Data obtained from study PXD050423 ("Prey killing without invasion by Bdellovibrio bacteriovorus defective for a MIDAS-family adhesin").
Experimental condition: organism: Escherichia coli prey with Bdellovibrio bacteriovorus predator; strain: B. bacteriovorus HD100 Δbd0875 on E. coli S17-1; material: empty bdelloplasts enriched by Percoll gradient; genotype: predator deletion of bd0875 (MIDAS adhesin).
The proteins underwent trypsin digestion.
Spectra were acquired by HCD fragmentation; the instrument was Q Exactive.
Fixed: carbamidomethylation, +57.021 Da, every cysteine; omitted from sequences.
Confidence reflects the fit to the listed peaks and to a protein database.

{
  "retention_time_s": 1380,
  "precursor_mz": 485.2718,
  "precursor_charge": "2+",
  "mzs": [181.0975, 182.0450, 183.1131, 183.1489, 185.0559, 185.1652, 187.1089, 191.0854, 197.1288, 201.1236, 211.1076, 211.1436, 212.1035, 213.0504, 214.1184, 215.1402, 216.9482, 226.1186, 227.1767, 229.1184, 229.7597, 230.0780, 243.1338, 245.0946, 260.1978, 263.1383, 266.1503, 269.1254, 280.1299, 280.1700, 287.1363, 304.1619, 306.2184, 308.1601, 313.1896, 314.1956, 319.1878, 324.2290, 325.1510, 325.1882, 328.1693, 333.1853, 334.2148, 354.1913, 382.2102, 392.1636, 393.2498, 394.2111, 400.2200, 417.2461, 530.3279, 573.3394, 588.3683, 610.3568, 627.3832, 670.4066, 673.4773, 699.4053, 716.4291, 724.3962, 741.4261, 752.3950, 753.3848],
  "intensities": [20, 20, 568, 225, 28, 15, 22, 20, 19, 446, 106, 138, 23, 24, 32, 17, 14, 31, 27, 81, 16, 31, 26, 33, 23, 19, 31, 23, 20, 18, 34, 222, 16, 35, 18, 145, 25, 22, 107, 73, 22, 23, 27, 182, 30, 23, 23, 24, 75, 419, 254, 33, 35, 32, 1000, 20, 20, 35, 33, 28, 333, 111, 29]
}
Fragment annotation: 304.1619 [y2] | 417.2461 [y3] | 530.3279 [y4] | 627.3832 [y5] | 314.1956 [y5^2] | 741.4261 [y6] | 229.1184 [b2] | 287.1363 [y2-NH3] | 400.2200 [y3-NH3] | 610.3568 [y5-NH3] | 724.3962 [y6-NH3] | 211.1076 [b2-H2O] | 325.1510 [b3-H2O] | 201.1236 [a2] | 183.1489 [PI-CO internal] | 211.1436 [PI internal] | 212.1035 [NP internal] | 214.1184 [VN internal] | 215.1402 [LE-CO internal] | 227.1767 [IL internal] | 243.1338 [LE internal] | 324.2290 [PIL internal] | 325.1882 [NPI internal]
Putative peptide: EVNPILER (0.99)
Calculated mass: 968.5291 Da | Precursor mass error: -0.0 ppm | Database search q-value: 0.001 | Peptide ends: one end was not made by the enzyme | Order not shown by the fragments: E1-V2, E7-R8